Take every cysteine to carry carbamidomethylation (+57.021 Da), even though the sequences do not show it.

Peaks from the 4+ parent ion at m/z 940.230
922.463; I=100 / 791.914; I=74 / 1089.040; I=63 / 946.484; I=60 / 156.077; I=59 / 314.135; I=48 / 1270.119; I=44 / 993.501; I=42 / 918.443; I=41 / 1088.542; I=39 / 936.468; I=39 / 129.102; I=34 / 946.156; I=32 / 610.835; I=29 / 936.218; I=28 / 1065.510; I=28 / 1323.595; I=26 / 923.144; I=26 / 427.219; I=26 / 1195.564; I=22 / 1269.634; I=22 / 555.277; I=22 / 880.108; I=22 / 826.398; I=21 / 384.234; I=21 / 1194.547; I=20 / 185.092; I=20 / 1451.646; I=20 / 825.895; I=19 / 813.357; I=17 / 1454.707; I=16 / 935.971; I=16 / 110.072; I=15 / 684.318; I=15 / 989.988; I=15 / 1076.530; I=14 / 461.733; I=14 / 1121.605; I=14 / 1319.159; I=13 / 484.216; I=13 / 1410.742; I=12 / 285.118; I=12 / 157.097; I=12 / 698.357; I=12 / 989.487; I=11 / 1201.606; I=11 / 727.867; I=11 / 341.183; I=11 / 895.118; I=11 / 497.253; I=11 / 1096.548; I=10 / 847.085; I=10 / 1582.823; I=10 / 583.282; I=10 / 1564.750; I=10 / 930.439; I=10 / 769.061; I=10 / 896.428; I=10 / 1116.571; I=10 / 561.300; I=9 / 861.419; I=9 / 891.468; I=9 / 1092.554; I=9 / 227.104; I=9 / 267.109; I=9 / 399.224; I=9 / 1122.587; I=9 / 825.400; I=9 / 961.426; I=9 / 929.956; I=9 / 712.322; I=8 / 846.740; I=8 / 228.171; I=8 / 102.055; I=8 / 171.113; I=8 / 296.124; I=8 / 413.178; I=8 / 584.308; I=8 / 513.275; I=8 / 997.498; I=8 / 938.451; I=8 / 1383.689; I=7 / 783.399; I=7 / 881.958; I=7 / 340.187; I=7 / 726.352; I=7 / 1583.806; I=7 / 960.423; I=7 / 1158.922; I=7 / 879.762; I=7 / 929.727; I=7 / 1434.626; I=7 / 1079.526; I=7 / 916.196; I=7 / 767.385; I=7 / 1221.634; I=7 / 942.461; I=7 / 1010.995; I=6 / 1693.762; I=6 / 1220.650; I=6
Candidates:
1. IGSTIFGERDYSKKPTPDKCAADVKAPLEVAQEH - high, 90%
Modifications: only the fixed ones
Molecular formula: C164H261N45O54S
Share of listed intensity explained: 56%
Bond coverage: 16 of 33
Precursor neutral mass: 3756.891 Da
What each peak is: 102.055 is imm. E; 110.072 is imm. H; 156.077 is y1; 171.113 is b2; 228.171 is int(VK); 267.109 is y2-H2O; 285.118 is y2; 296.124 is int(TPD-H2O); 314.135 is int(TPD); 340.187 is int(PLE); 341.183 is b4-H2O; 413.178 is y3; 461.733 is y8^2+; 484.216 is y4; 497.253 is y9^2+; 561.300 is y10^2+; 583.282 is y5; 610.835 is y11^2+; 712.322 is y6; 727.867 is b13^2+; 783.399 is b14-NH3^2+; 791.914 is b14^2+; 825.400 is y7; 846.740 is b23^3+; 879.762 is b24^3+; 881.958 is b16-H2O^2+; 922.463 is y8; 935.971 is prec-NH3^4+; 936.218 is prec-NH3^4+ isotope; 936.468 is prec-NH3^4+ 2nd isotope; 946.156 is b26^3+; 946.484 is b26^3+ isotope; 989.487 is y18^2+; 989.988 is y18^2+ isotope; 993.501 is y9; 1076.530 is b10; 1079.526 is y20-H2O^2+; 1088.542 is y20^2+; 1089.040 is y20^2+ isotope; 1121.605 is y10; 1201.606 is b33^3+; 1220.650 is y11; 1269.634 is b23^2+; 1319.159 is b24^2+; 1454.707 is b13; 1582.823 is b14

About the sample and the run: In terms of species, the sample is from Homo sapiens. Recorded for this sample: extract: whole proteome; method: triplex SILAC (light/medium/heavy), basic reversed-phase fractionation, Q Exactive; silac mix: light DMSO, medium lenalidomide 1 uM, heavy lenalidomide 10 uM; fraction: 10. The method of fragmentation was HCD.